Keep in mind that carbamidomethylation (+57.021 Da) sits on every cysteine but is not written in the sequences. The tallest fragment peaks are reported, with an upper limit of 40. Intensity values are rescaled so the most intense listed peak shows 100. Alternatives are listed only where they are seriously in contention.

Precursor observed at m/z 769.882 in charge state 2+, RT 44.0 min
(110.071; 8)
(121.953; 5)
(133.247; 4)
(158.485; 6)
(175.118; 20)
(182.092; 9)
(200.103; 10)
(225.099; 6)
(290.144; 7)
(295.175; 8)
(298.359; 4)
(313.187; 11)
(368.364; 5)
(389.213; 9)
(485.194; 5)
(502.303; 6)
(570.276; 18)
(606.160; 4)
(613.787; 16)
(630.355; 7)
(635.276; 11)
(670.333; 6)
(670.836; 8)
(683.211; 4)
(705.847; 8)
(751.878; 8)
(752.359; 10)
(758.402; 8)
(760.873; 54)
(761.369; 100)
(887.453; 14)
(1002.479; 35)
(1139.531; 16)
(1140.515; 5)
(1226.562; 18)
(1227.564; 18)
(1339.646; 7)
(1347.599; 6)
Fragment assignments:
175.12 y(1)
290.14 y(2)
389.21 y(3)
502.30 y(4)
630.36 y(5)
758.40 y(6)
887.45 y(7)
1002.48 y(8)
1139.53 y(9)
570.28 y(9)^2
1226.56 y(10)
613.79 y(10)^2
1339.65 y(11)
670.33 y(11)^2
705.85 y(12)^2
200.10 b(2)
313.19 b(3)
182.09 b(2)-H2O
295.18 b(3)-H2O
635.28 b(6)-NH3
1347.60 b(12)-NH3
760.87 parent-H2O^2
761.37 parent-NH3^2
225.10 internal SH
110.07 imm(H)
670.84 y(11)^2 13C
1227.56 y(10) 13C
Best candidate: QALSHDEQQLVDR - 0.99
PTMs: none; Chemical formula: C63H103N21O24; Calculated mass: 1537.7485 Da; Explained intensity: 88%; Backbone bonds with an ion: 12 of 12; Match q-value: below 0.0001; Species: Bacillus atrophaeus; Residues the ladder does not order: none

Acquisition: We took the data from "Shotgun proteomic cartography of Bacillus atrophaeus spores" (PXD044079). Source species: Bacillus atrophaeus ATCC 9372. Experimental condition: strain: ATCC 9372; material: spores; extract: SDS-PAGE single band, trypsin digest. Digestion protease: trypsin. Analysis was carried out on Q Exactive HF.